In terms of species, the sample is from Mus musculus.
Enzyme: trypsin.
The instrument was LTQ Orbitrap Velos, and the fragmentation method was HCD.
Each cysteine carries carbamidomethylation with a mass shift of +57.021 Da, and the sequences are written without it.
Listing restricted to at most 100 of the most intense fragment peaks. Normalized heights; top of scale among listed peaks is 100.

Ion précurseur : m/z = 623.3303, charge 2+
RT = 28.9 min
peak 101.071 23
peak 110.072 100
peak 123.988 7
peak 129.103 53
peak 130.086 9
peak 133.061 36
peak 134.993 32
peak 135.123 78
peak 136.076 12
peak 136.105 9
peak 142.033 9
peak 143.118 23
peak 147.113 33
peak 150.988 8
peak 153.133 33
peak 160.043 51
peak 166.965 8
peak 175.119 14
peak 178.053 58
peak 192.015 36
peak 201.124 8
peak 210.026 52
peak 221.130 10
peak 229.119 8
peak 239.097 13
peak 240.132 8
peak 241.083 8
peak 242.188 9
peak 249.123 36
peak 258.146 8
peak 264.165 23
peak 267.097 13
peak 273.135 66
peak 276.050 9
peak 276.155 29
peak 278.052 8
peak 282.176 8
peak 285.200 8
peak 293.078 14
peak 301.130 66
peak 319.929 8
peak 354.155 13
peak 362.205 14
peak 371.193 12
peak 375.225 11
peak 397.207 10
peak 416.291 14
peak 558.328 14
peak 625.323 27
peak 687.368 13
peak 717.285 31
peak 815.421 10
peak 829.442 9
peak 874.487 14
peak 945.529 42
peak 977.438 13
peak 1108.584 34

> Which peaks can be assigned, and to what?
y(1) +K(+6.02) 153.133, y(2) +E 282.176, y(3) +K(+6.02) 416.291, y(7) 874.487, y(8) +A 945.529, y(9) +Y 1108.584, b(2) +HY 301.130, b(6) 717.285, y(1)-H2O 135.123, y(1)-NH3 136.105, y(2)-H2O 264.165, b(3)-H2O 354.155, a(2) 273.135, imm(H) 110.072, imm(Y) 136.076

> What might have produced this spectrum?
HYASEEIK(+6.02)EK(+6.02) (99%)